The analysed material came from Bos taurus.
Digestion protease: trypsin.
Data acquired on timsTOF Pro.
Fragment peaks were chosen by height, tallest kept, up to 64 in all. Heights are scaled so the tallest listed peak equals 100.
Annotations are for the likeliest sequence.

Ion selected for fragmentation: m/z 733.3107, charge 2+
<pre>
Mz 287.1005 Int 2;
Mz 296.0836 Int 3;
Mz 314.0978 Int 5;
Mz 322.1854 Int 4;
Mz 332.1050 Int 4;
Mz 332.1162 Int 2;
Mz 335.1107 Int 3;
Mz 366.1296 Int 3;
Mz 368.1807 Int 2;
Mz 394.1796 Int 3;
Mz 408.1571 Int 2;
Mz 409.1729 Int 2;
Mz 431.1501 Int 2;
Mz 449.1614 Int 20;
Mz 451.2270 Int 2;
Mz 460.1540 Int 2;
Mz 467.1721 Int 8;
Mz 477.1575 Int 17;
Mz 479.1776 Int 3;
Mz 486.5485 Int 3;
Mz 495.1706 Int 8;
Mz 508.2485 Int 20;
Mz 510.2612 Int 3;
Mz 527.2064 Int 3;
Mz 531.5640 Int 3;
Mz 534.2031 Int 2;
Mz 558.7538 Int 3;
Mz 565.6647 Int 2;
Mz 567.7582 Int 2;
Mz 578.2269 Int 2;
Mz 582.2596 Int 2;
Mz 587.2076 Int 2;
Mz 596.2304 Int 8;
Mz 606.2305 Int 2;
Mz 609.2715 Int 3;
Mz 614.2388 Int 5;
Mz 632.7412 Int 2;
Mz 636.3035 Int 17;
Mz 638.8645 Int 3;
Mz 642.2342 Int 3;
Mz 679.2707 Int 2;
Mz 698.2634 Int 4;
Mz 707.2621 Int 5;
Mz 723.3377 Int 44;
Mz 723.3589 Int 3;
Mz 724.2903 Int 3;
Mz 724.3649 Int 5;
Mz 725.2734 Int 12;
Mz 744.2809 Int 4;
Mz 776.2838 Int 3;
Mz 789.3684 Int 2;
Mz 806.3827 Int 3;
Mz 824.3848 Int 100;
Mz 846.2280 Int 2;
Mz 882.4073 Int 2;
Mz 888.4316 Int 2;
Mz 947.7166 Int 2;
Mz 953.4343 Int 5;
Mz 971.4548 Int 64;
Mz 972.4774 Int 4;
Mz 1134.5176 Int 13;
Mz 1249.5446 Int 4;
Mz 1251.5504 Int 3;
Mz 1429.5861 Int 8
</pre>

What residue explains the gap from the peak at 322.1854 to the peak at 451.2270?
The gap amounts to 129.0416; the matching residue is glutamate (E) at residue mass 129.0426.

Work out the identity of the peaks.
{"b3-H2O": 314.0978, "y2": 322.1854, "b3": 332.1050, "SDY internal": 366.1296, "y3": 451.2270, "a4": 467.1721, "b4-H2O": 477.1575, "b4": 495.1706, "y4": 508.2485, "DYFT internal": 527.2064, "y9-H2O^2": 558.7538, "y9^2": 567.7582, "a5": 614.2388, "y5": 636.3035, "b5": 642.2342, "y6": 723.3377, "b6-H2O": 725.2734, "y7-H2O": 806.3827, "y7": 824.3848, "y8-H2O": 953.4343, "y8": 971.4548, "y9": 1134.5176, "y10": 1249.5446}

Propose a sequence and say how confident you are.
ESDYFTSQGEFR (confidence 0.99)